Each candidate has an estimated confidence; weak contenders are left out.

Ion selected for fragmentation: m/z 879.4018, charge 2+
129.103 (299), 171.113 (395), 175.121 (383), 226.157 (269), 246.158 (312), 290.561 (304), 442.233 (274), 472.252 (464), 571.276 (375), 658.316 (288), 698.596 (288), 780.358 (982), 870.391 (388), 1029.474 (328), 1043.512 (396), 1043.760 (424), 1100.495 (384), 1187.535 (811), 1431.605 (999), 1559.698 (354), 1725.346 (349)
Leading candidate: TPKDESANQEE[+57.0215]PEAR
Probability: 60%
Other possibilities: TPKDESANQE[+57.0215]EPEAR [15%]; another sequence or form [25%]
Positional isomers that this scan does not fully resolve.
What each peak is (top candidate):
129.103 299 ?
171.113 395 a2
175.121 383 y1
226.157 269 int(PK)
246.158 312 y2
290.561 304 ?
442.233 274 b4
472.252 464 y4
571.276 375 b5
658.316 288 b6
698.596 288 ?
780.358 982 y13++
870.391 388 precursor-H2O++
1029.474 328 y8
1043.512 396 ?
1043.760 424 ?
1100.495 384 b10
1187.535 811 y10
1431.605 999 y12
1559.698 354 y13
1725.346 349 ?

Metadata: Organism of origin: Homo sapiens. Protease: trypsin. Acquired on Q Exactive HF with HCD.